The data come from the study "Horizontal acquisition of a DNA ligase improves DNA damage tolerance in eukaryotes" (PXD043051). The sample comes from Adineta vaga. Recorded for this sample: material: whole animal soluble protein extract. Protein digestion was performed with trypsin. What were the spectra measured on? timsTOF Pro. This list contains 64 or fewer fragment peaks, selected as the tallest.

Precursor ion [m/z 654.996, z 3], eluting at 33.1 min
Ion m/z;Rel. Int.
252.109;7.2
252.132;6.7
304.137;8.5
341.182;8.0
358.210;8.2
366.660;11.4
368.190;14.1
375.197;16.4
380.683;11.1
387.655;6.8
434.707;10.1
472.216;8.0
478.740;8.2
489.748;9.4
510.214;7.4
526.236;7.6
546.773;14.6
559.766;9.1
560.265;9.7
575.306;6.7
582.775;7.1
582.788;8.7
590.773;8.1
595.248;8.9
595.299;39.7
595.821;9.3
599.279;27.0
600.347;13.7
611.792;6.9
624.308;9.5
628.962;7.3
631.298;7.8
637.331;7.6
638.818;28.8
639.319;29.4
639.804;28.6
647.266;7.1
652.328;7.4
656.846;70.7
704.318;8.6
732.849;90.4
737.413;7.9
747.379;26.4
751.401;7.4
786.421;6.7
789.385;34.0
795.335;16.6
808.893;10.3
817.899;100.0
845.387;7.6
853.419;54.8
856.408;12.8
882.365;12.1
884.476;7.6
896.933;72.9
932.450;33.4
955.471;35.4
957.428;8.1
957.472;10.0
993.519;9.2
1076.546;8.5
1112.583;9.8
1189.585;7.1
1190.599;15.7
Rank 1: VASAGLGMSPHHAMQIAER (99%)
Chemical formula: C82H135N27O25S2; Theoretical neutral mass: 1961.9564 Da; Explained intensity: 54%; Bond coverage: 12 of 18; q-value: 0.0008; Precursor neutral mass: 1961.966 Da; Residues the ladder does not order: G7-M8, H12-A13, M14-I16, A17-R19
Matched peaks:
375.197  y3
747.379  y6
955.471  y8
546.773  y9(2+)
1189.585  y10
595.299  y10(2+)
638.818  y11(2+)
732.849  y13(2+)
789.385  y14(2+)
817.899  y15(2+)
853.419  y16(2+)
896.933  y17(2+)
932.450  y18(2+)
808.893  y15-H2O(2+)
368.190  b5-H2O
639.319  y11(2+) isotope